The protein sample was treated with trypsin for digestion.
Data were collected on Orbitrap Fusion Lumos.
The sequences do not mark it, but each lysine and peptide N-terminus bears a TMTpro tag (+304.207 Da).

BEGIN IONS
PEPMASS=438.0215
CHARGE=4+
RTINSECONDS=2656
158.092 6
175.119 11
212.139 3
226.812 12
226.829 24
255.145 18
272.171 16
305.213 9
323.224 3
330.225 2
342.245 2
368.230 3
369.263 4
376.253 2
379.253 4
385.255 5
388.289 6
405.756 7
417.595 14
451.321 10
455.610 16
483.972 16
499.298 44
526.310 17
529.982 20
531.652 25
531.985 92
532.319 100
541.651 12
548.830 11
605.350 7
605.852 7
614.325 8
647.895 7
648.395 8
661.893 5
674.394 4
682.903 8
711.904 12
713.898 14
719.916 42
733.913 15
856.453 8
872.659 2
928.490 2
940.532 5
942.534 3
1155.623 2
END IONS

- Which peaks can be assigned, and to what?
  158.092 is y1-NH3 | 175.119 is y1 | 255.145 is y2-NH3 | 272.171 is y2 | 305.213 is intact tag | 368.230 is y3-NH3 | 369.263 is b1++ | 379.253 is b4+++ | 385.255 is y3 | 417.595 is b5+++ | 455.610 is b6+++ | 499.298 is y4 | 614.325 is y5 | 674.394 is b6-NH3++ | 682.903 is b6++ | 856.453 is y7

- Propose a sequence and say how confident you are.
  KRLEDNLPR
Probability: 0.99

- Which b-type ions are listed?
  b1, b4, b5 and b6.